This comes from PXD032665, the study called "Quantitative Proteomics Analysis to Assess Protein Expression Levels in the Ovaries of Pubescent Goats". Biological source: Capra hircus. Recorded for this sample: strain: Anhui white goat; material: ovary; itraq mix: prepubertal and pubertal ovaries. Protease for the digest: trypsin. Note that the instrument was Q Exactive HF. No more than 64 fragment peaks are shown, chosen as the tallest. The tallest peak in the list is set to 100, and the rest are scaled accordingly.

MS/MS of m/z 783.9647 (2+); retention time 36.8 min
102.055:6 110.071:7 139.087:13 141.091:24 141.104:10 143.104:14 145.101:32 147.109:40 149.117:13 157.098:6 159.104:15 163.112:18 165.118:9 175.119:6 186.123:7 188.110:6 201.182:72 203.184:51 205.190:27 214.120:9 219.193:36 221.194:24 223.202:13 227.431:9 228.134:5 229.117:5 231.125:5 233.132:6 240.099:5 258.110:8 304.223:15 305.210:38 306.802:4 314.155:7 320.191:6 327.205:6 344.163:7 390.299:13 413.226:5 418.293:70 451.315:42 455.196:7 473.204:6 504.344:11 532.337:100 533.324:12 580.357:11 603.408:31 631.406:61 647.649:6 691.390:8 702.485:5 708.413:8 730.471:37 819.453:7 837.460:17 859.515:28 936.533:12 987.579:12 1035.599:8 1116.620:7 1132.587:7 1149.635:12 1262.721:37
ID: [+304.2054]-LNVVEQEK[+304.2054]
Confidence in the match: confident
PTMs: an iTRAQ 8-plex tag on the N-terminus and an iTRAQ 8-plex tag on K8
Calculated mass: 1565.9238 Da
Mass error: -5.7 ppm
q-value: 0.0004
Observed mass: 1565.915 Da
Residues the ladder does not order: none
Interpreted peaks: b2 at 532.337, b1 at 418.293, b3 at 631.406, y1 at 451.315, intact tag at 305.210, b4 at 730.471, a3 at 603.408, b5 at 859.515, y4 at 837.460, a1 at 390.299, b6 at 987.579, y5 at 936.533, y7 at 1149.635, a2 at 504.344, y2 at 580.357, y3-NH3 at 691.390, y6 at 1035.599, y3 at 708.413, y4-H2O at 819.453, b7 at 1116.620, immonium E at 102.055, int. VE at 229.117